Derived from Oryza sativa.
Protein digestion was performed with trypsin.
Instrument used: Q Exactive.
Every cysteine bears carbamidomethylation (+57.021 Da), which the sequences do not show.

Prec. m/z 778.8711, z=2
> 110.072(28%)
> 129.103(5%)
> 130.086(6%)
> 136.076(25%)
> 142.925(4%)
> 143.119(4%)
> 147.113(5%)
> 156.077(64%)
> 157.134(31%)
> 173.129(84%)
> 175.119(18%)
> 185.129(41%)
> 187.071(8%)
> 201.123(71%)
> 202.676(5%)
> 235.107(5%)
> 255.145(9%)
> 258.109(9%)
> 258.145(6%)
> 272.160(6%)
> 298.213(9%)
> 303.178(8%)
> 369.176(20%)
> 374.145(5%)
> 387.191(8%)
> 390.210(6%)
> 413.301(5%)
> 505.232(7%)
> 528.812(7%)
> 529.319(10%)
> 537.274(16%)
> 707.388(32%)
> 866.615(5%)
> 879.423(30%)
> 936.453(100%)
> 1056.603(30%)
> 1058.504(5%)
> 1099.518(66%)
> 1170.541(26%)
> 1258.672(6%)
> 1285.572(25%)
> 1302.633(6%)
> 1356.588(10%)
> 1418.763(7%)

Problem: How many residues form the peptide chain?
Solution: 16 residues.

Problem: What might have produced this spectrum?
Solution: SLADAYGGDGLFSGAR
Match probability: 99%

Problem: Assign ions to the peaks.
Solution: 136.076 Y immonium | 157.134 internal LA-CO | 173.129 a2 | 175.119 y1 | 185.129 internal LA | 187.071 internal AD | 201.123 b2 | 235.107 internal AY | 258.109 internal ADA | 272.160 b3 | 303.178 y3 | 369.176 b4-H2O | 387.191 b4 | 390.210 y4 | 537.274 y5 | 707.388 y7 | 879.423 y9 | 936.453 y10 | 1099.518 y11 | 1170.541 y12 | 1285.572 y13

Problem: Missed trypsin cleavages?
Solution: Zero missed sites.